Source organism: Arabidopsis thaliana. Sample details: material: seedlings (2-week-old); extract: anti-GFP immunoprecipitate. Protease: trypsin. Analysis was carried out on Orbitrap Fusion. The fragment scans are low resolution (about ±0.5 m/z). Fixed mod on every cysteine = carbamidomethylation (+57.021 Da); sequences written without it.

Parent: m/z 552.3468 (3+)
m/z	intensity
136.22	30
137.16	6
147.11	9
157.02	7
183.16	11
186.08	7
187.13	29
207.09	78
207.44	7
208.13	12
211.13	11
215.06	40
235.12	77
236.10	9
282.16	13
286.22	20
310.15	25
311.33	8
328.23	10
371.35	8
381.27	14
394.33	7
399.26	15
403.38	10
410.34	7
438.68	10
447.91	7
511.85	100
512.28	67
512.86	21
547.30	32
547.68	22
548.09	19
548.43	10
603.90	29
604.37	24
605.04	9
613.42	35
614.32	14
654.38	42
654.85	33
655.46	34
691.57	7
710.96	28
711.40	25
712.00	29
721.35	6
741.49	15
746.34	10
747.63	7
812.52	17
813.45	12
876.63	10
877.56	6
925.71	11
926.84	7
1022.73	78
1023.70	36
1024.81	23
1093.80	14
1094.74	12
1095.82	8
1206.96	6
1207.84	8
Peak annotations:
y1 147.11
y4 403.38
y6 613.42
y7 741.49
y7++ 371.35
y8 812.52
y9 925.71
y10 1022.73
y10++ 511.85
y11 1093.80
y11++ 547.30
y12 1206.96
y12++ 603.90
y13++ 654.38
y14++ 710.96
b2 235.12
a2 207.09
immonium Y 136.22
y6 iso1 614.32
y9 iso1 926.84
y10 iso1 1023.70
y11 iso1 1094.74
Match: YAITLAPIAKPLAGKK
How sure: 99%
Modifications: none | Formula: C79H135N19O19 | Theoretical neutral mass: 1654.0182 Da | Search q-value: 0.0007 | Protein match: H/ACA ribonucleoprotein complex subunit 2-like protein (At5g08180, Q9LEY9) | Organism: Arabidopsis thaliana | Neutral mass: 1654.019 Da